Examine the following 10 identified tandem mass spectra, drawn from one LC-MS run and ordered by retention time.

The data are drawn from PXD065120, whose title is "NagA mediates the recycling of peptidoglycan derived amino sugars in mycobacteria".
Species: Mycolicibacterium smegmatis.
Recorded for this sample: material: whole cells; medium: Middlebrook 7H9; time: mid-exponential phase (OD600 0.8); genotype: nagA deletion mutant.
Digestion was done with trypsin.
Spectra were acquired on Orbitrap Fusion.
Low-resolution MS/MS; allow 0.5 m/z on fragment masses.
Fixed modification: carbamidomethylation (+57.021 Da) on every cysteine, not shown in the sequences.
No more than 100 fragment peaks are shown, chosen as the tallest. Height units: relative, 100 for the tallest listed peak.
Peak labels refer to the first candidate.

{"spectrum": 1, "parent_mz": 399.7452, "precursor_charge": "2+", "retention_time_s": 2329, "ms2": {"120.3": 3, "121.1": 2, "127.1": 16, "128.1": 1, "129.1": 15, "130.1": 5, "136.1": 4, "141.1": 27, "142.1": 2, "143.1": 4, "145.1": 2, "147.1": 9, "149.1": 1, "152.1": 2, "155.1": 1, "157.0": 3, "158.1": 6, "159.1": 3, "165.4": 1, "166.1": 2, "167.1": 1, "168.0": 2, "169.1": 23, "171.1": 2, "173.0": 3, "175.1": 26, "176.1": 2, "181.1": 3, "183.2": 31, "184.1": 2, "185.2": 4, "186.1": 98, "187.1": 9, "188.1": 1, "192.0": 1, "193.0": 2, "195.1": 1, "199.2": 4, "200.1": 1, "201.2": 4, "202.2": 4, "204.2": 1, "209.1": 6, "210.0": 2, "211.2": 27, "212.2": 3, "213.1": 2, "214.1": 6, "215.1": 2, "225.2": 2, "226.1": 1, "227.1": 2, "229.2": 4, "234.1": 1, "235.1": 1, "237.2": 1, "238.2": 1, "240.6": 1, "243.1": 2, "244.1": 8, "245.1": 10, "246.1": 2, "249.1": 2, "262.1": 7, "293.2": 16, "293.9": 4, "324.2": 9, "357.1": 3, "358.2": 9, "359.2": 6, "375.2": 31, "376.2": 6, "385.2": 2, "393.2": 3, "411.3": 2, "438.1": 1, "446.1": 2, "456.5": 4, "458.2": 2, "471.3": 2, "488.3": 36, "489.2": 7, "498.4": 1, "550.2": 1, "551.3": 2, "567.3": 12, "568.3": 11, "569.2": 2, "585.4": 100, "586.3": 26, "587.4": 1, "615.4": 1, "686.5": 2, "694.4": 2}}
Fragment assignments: 175.1 is y1 +R, 262.1 is y2 +S, 375.2 is y3 +L, 488.3 is y4 +L, 585.4 is y5 +P, 214.1 is b2 +NV, 158.1 is y1-NH3, 244.1 is y2-H2O, 358.2 is y3-NH3, 567.3 is y5-H2O, 293.2 is b3-H2O, 186.1 is a2, 245.1 is y2-NH3 or y4++, 376.2 is y3 isotope, 489.2 is y4 isotope, 586.3 is y5 isotope
Leading candidate: NVPLLSR (0.98)
Modifications: none; Formula: C35H63N11O10; Calculated mass: 797.4759 Da; Matched intensity: 55%

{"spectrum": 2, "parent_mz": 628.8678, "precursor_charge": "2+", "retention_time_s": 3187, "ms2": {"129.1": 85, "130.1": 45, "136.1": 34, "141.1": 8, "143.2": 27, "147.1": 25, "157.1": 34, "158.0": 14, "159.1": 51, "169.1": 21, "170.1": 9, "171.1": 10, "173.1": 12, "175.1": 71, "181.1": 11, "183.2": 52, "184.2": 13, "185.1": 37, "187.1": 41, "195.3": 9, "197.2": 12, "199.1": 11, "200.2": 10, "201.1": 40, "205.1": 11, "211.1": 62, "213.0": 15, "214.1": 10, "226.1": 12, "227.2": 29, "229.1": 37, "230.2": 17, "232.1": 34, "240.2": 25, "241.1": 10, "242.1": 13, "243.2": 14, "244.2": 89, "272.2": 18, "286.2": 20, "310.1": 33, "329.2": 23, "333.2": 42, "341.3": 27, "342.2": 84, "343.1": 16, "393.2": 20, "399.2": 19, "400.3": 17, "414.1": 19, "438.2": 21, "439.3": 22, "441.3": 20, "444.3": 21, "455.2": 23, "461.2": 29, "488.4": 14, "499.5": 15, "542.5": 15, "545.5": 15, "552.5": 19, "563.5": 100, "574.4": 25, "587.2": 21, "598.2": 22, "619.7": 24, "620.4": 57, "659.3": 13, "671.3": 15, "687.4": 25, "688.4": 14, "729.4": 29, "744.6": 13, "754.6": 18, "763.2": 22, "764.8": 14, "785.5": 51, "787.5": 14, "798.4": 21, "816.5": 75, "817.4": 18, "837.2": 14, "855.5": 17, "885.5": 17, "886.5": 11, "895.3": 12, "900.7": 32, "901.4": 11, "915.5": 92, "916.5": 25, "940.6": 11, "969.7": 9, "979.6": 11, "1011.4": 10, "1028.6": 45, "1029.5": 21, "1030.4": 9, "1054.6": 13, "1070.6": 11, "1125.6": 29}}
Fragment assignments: 147.1 is y1 +K, 333.2 is y3 +GE, 461.2 is y4 +K, 574.4 is y5 +I, 687.4 is y6 +I, 816.5 is y7 +E, 915.5 is y8 +V, 1028.6 is y9 +L, 1125.6 is y10 +P, 563.5 is y10++, 229.1 is b2 +MP, 342.2 is b3 +L, 441.3 is b4 +V, 129.1 is y1-H2O, 444.3 is y4-NH3, 211.1 is b2-H2O, 201.1 is a2, 688.4 is y6 isotope, 817.4 is y7 isotope, 916.5 is y8 isotope, 1029.5 is y9 isotope
Leading candidate: MPLVEIIKGEK (0.99)
Modifications: none; Formula: C57H101N13O16S; Calculated mass: 1255.7210 Da; Matched intensity: 35%

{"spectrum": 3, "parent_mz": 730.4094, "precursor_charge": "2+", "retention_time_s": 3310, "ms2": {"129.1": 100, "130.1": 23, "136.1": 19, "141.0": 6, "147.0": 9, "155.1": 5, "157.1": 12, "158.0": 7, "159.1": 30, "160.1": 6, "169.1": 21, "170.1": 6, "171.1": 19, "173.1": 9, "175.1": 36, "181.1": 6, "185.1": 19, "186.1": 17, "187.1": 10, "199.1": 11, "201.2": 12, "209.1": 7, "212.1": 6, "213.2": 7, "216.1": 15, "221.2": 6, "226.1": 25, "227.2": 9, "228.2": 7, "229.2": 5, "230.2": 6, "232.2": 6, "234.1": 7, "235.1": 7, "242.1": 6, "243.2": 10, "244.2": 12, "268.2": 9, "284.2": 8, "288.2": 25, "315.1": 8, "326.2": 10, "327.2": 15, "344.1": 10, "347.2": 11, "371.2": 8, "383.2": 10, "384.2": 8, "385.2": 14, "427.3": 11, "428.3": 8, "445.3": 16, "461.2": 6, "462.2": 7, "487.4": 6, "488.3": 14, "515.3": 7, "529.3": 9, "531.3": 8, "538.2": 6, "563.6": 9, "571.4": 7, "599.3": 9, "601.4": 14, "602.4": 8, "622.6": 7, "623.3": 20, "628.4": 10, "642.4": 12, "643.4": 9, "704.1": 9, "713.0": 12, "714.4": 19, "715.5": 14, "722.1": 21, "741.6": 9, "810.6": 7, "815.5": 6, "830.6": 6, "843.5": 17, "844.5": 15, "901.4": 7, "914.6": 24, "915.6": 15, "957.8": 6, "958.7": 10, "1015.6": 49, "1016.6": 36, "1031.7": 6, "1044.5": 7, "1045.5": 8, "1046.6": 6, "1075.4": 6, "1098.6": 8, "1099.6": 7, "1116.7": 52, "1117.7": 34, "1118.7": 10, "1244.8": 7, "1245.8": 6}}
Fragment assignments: 175.1 is y1 +R, 288.2 is y2 +L, 488.3 is y4 +AE, 601.4 is y5 +L, 714.4 is y6 +L, 843.5 is y7 +E, 914.6 is y8 +A, 1015.6 is y9 +T, 1116.7 is y10 +T, 1244.8 is y11 +K, 216.1 is b2 +TN, 344.1 is b3 +K, 445.3 is b4 +T, 157.1 is y1-H2O, 1098.6 is y10-H2O, 199.1 is b2-NH3, 326.2 is b3-H2O, 327.2 is b3-NH3, 427.3 is b4-H2O, 529.3 is b5-NH3, 599.3 is b6-H2O, 915.6 is y8 isotope, 1016.6 is y9 isotope, 1117.7 is y10 isotope, 1245.8 is y11 isotope
Leading candidate: TNKTTAELLAELR (0.99)
Modifications: none; Formula: C62H110N18O22; Calculated mass: 1458.8042 Da; Matched intensity: 36%

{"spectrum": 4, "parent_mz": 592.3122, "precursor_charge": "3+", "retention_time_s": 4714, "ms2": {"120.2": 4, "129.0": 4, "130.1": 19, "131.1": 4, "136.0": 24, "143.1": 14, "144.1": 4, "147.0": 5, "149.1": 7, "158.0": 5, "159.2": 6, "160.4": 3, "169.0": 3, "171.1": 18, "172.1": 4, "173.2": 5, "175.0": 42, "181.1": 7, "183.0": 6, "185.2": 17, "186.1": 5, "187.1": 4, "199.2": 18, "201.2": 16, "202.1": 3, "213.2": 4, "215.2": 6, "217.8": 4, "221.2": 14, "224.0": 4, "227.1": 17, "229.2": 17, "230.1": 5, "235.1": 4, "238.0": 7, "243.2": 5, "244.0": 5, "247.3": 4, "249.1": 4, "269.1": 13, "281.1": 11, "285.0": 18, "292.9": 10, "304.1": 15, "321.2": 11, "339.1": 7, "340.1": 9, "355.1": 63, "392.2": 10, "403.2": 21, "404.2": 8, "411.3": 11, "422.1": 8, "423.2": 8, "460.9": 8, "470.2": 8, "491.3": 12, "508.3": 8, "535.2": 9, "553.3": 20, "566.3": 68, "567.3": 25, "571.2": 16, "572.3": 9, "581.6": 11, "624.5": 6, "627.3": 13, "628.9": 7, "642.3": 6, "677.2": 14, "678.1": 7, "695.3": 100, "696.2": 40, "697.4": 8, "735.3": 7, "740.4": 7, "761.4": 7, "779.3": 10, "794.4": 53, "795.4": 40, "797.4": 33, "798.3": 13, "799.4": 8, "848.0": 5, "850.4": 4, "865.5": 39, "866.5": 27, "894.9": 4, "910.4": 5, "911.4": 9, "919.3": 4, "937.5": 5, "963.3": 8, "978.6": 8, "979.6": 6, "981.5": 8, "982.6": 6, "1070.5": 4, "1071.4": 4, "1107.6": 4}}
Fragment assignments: 175.0 is y1 +R, 304.1 is y2 +E, 403.2 is y3 +V, 566.3 is y4 +Y, 695.3 is y5 +E, 794.4 is y6 +V, 865.5 is y7 +A, 978.6 is y8 +L, 1107.6 is y9 +E, 171.1 is b2 +LG, 470.2 is b5 +PTT, 571.2 is b6 +T, 797.4 is b8 +PE, 910.4 is b9 +L, 981.5 is b10 +A, 491.3 is b10++, 158.0 is y1-NH3, 553.3 is b6-H2O, 779.3 is b8-H2O, 143.1 is a2, 136.0 is imm. Y, 404.2 is y3 isotope, 567.3 is y4 isotope, 696.2 is y5 isotope, 798.3 is b8 isotope, 866.5 is y7 isotope, 979.6 is y8 isotope
Leading candidate: LGPTTTPELAVEYVER (0.99)
Modifications: none; Formula: C79H127N19O27; Calculated mass: 1773.9149 Da; Matched intensity: 50%

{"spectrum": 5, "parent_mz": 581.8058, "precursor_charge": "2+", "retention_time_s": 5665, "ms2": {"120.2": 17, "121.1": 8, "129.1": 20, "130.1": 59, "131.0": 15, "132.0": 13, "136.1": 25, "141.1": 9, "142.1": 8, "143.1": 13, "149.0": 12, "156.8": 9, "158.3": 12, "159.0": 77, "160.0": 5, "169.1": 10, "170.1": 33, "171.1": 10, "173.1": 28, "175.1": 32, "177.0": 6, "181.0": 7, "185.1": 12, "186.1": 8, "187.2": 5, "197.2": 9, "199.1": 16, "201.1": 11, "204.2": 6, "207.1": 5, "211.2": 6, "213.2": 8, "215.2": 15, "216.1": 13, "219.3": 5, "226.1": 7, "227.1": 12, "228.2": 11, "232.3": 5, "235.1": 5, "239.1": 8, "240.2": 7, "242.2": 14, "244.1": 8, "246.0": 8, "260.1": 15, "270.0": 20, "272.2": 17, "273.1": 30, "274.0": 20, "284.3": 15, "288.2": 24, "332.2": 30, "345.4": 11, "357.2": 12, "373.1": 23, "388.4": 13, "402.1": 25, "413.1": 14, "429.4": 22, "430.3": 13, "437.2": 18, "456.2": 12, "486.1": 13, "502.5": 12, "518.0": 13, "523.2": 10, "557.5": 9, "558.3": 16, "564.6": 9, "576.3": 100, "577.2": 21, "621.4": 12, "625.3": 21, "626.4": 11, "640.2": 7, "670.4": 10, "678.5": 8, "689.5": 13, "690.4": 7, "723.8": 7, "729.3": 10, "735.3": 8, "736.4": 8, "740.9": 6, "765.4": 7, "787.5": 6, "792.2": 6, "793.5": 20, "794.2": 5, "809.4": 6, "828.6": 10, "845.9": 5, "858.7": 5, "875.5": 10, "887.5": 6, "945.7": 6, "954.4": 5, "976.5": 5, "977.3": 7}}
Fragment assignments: 204.2 is y2 +GK, 332.2 is y4 +GA, 576.3 is y6 +PF, 689.5 is y7 +I, 345.4 is y7++, 875.5 is y8 +W, 976.5 is y9 +T, 288.2 is b2 +WT, 129.1 is y1-H2O, 130.1 is y1-NH3, 456.2 is b3-H2O, 260.1 is a2, 120.2 is imm. F, 577.2 is y6 isotope, 690.4 is y7 isotope
Leading candidate: WTWIPFGAGK (0.99)
Modifications: none; Formula: C59H79N13O12; Calculated mass: 1161.5971 Da; Matched intensity: 25%

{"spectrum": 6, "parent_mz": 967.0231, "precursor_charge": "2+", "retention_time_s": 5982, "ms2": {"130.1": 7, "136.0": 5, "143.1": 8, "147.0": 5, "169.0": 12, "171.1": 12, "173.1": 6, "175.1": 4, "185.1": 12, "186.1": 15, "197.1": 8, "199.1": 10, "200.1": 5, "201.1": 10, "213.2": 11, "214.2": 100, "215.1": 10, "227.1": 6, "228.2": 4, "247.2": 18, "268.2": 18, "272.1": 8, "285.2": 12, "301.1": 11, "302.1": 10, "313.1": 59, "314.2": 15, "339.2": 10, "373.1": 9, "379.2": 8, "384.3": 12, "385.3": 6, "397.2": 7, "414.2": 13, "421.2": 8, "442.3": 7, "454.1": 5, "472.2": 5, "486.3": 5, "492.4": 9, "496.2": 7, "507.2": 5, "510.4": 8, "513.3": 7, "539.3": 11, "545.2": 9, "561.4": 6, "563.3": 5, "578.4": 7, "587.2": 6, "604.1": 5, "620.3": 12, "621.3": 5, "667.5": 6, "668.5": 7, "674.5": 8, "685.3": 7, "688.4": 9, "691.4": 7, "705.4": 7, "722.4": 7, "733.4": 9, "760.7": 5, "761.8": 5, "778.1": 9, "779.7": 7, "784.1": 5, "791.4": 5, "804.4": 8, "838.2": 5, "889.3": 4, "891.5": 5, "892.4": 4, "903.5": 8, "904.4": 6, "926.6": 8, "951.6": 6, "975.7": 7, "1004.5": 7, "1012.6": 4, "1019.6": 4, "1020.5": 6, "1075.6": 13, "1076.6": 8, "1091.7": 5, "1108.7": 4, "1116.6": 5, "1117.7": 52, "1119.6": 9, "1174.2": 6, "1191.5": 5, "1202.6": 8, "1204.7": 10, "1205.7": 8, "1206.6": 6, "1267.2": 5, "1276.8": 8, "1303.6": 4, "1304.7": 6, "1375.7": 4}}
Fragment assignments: 247.2 is y2 +ID, 214.2 is b2 +VN, 313.1 is b3 +V, 384.3 is b4 +A, 513.3 is b5 +E, 685.3 is b7 +GD, 1019.6 is y10-NH3, 197.1 is b2-NH3, 496.2 is b5-NH3, 186.1 is a2, 285.2 is a3
Leading candidate: VNVAEGDVIQAGHLIAVID (0.90)
Modifications: none; Formula: C85H141N23O28; Calculated mass: 1932.0316 Da; Matched intensity: 26%

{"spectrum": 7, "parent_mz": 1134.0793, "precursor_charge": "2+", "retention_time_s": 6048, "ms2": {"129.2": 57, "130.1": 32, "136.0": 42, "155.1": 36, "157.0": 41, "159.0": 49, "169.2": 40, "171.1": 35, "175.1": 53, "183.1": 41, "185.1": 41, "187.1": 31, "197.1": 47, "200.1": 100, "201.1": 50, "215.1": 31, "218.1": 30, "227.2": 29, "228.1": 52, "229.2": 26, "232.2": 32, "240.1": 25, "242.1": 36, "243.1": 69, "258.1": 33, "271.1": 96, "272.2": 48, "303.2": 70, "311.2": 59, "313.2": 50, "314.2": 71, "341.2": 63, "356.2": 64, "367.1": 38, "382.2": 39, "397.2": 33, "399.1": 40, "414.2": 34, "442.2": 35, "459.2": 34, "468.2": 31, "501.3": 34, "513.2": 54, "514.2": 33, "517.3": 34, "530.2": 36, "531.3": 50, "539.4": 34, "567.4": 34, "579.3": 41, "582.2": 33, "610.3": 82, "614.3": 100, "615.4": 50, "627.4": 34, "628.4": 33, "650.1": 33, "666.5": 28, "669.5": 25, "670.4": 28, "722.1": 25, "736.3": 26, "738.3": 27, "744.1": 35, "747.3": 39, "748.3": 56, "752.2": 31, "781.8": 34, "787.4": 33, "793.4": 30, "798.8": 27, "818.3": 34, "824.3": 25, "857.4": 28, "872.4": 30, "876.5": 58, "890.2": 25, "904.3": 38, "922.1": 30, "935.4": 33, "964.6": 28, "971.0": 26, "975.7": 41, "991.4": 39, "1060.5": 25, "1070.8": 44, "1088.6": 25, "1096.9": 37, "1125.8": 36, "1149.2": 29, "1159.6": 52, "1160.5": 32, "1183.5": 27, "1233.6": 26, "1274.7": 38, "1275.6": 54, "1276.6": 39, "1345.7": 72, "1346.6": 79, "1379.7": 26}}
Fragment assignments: 175.1 is y1 +R, 232.2 is y2 +G, 303.2 is y3 +A, 517.3 is y5 +VD, 747.3 is y7 +ET, 876.5 is y8 +E, 1088.6 is y10 +LV, 1159.6 is y11 +A, 1274.7 is y12 +D, 1345.7 is y13 +A, 129.2 is b2 +AG, 200.1 is b3 +A, 271.1 is b4 +A, 513.2 is b6 +LE, 627.4 is b7 +N, 610.3 is b7-NH3, 1160.5 is y11 isotope
Leading candidate: AGAALENPVVADALVEETVDAGR (0.99)
Modifications: none; Formula: C96H159N27O36; Calculated mass: 2266.1441 Da; Matched intensity: 23%

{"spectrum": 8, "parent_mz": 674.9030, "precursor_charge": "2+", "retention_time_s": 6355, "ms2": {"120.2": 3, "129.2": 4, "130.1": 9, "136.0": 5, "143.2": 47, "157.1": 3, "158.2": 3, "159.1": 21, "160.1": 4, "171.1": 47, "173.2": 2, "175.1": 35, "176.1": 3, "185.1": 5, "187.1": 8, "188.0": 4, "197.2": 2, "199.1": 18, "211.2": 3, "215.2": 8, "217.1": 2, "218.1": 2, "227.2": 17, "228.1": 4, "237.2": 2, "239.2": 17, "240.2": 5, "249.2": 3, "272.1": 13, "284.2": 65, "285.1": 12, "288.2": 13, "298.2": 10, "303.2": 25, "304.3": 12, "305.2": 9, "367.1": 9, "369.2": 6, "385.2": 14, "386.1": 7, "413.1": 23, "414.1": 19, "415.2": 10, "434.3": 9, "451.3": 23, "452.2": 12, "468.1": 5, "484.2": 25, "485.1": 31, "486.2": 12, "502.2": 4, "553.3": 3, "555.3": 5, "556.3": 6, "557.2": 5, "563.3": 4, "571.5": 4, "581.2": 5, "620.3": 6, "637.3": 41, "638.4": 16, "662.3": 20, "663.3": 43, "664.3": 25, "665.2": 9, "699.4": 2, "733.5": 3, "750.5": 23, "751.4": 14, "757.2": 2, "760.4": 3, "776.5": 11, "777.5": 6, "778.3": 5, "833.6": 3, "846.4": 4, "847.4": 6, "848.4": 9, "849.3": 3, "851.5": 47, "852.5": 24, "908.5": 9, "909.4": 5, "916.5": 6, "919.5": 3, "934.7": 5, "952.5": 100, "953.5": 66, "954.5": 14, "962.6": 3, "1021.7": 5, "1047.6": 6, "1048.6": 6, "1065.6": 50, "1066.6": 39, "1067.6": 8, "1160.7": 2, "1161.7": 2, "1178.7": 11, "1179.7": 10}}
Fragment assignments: 175.1 is y1 +R, 288.2 is y2 +I, 451.3 is y3 +Y, 637.3 is y4 +W, 750.5 is y5 +L, 851.5 is y6 +T, 952.5 is y7 +T, 1065.6 is y8 +L, 1178.7 is y9 +L, 171.1 is b2 +GL, 284.2 is b3 +L, 157.1 is y1-H2O, 158.2 is y1-NH3, 434.3 is y3-NH3, 620.3 is y4-NH3, 1047.6 is y8-H2O, 1160.7 is y9-H2O, 1161.7 is y9-NH3, 143.2 is a2, 369.2 is a4, 136.0 is imm. Y, 159.1 is imm. W, 638.4 is y4 isotope, 751.4 is y5 isotope, 852.5 is y6 isotope, 953.5 is y7 isotope, 1066.6 is y8 isotope, 1179.7 is y9 isotope
Leading candidate: GLLLTTLWYIR (0.99)
Modifications: none; Formula: C66H105N15O15; Calculated mass: 1347.7915 Da; Matched intensity: 54%

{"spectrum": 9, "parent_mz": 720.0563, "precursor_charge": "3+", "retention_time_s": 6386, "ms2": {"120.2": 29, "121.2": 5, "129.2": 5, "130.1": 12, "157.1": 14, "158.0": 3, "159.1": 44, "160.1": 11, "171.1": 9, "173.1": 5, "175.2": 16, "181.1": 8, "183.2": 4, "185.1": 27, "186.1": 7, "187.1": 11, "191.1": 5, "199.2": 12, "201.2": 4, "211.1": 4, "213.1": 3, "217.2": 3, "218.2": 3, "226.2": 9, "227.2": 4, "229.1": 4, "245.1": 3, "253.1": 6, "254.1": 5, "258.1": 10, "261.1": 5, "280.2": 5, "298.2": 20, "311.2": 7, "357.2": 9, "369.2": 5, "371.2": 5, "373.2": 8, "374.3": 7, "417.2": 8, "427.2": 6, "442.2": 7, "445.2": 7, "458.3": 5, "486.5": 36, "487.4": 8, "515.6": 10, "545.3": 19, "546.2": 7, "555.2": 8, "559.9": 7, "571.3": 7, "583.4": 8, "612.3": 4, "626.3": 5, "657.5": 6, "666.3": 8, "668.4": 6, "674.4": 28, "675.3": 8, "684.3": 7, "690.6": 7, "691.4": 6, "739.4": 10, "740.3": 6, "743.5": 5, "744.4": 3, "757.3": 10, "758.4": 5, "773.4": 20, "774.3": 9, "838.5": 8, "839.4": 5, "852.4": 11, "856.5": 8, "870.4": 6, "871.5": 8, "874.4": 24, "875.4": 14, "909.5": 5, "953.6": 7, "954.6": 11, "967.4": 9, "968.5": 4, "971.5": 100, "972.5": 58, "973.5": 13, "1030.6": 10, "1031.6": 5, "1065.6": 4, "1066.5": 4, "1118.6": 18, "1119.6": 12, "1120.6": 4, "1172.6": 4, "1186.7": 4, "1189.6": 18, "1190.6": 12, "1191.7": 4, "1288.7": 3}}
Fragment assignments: 175.2 is y1 +R, 417.2 is y3 +LE, 545.3 is y4 +Q, 674.4 is y5 +E, 773.4 is y6 +V, 874.4 is y7 +T, 971.5 is y8 +P, 486.5 is y8++, 1118.6 is y9 +F, 559.9 is y9++, 1189.6 is y10 +A, 1288.7 is y11 +V, 185.1 is b2 +IA, 298.2 is b3 +L, 583.4 is b6 +IDG, 870.4 is b8 +TW, 871.5 is b16++, 856.5 is y7-H2O, 953.6 is y8-H2O, 954.6 is y8-NH3, 1172.6 is y10-NH3, 280.2 is b3-H2O, 666.3 is b7-H2O, 852.4 is b8-H2O, 157.1 is a2 or y1-H2O, 159.1 is imm. W, 546.2 is y4 isotope, 675.3 is y5 isotope, 774.3 is y6 isotope, 875.4 is y7 isotope, 972.5 is y8 isotope, 1119.6 is y9 isotope, 1190.6 is y10 isotope
Leading candidate: IALIDGTWVAFPTVEQLER (0.99)
Modifications: none; Formula: C100H156N24O29; Calculated mass: 2157.1470 Da; Matched intensity: 57%

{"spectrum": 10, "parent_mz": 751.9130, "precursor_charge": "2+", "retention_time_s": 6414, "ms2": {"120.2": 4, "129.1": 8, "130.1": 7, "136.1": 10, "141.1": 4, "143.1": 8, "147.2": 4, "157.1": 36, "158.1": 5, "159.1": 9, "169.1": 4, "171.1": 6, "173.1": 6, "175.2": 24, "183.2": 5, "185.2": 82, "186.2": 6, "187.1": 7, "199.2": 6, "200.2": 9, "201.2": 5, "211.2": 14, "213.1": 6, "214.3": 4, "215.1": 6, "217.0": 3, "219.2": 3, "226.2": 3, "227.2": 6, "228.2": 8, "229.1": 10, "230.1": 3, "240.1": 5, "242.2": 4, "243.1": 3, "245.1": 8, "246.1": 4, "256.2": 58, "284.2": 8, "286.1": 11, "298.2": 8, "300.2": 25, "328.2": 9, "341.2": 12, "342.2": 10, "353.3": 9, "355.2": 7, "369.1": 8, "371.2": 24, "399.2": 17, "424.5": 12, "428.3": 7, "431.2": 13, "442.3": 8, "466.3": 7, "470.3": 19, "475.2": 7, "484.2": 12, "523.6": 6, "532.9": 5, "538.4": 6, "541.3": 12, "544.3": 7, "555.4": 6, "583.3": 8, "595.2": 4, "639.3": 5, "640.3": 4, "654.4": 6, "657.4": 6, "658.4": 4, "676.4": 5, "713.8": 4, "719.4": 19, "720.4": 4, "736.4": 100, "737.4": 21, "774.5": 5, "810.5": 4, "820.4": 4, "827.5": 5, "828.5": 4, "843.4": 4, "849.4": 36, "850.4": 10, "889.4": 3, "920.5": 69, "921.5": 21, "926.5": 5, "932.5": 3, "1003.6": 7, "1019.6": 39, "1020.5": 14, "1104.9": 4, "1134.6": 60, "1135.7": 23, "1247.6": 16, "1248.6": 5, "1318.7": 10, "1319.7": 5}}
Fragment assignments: 175.2 is y1 +R, 639.3 is y4 +FWM, 736.4 is y5 +P, 849.4 is y6 +I, 920.5 is y7 +A, 1019.6 is y8 +V, 1134.6 is y9 +D, 1247.6 is y10 +L, 1318.7 is y11 +A, 185.2 is b2 +LA, 256.2 is b3 +A, 484.2 is b5 +LD, 583.3 is b6 +V, 654.4 is b7 +A, 475.2 is y3-NH3, 719.4 is y5-NH3, 466.3 is b5-H2O, 228.2 is a3, 341.2 is a4, 555.4 is a6, 157.1 is a2 or y1-H2O, 120.2 is imm. F, 159.1 is imm. W, 720.4 is y5-NH3 isotope, 737.4 is y5 isotope, 850.4 is y6 isotope, 921.5 is y7 isotope, 1020.5 is y8 isotope, 1135.7 is y9 isotope, 1248.6 is y10 isotope, 1319.7 is y11 isotope
Leading candidate: LAALDVAIPFWMR (0.99)
Modifications: none; Formula: C72H111N17O16S; Calculated mass: 1501.8115 Da; Matched intensity: 60%